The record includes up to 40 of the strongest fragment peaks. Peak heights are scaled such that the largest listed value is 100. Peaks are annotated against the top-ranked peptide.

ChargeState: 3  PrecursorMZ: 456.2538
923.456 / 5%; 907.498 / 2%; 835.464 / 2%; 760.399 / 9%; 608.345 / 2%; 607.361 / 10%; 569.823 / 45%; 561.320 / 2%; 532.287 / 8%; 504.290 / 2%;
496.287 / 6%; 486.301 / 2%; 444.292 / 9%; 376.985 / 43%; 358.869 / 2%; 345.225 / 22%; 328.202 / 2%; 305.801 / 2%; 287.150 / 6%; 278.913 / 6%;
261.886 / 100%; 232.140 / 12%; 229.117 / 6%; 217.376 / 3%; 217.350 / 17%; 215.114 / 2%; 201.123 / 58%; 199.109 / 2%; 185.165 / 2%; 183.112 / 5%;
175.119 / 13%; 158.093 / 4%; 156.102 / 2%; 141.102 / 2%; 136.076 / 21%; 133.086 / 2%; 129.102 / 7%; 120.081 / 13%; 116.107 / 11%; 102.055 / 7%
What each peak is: 175.119 is y1; 232.140 is y2; 345.225 is y3; 444.292 is y4; 607.361 is y5; 835.464 is y7; 496.287 is y8²⁺; 569.823 is y9²⁺; 229.117 is b2; 532.287 is b4; 760.399 is b6; 923.456 is b7; 158.093 is y1-NH3; 215.114 is y2-NH3; 328.202 is y3-NH3; 201.123 is a2; 504.290 is a4; 102.055 is Imm-E; 120.081 is Imm-F; 136.076 is Imm-Y
Matches:
1. DLFRVEYVIGR (99%)
Molecular formula: C63H99N17O17
Theoretical neutral mass: 1365.7405 Da
Mass error: -0.7 ppm
Share of listed intensity explained: 54%
Backbone bonds with an ion: 8 of 10
Source protein: Coagulation factor XIII A chain (F13A1, P00488)
Residues: 98-108
Taxon: Homo sapiens
Observed mass: 1365.740 Da

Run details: Source organism: Homo sapiens. Recorded for this sample: material: HDL from plasma; clinical group: hemodialysis, non-diabetic. Digestion enzyme: trypsin. Run on Q Exactive.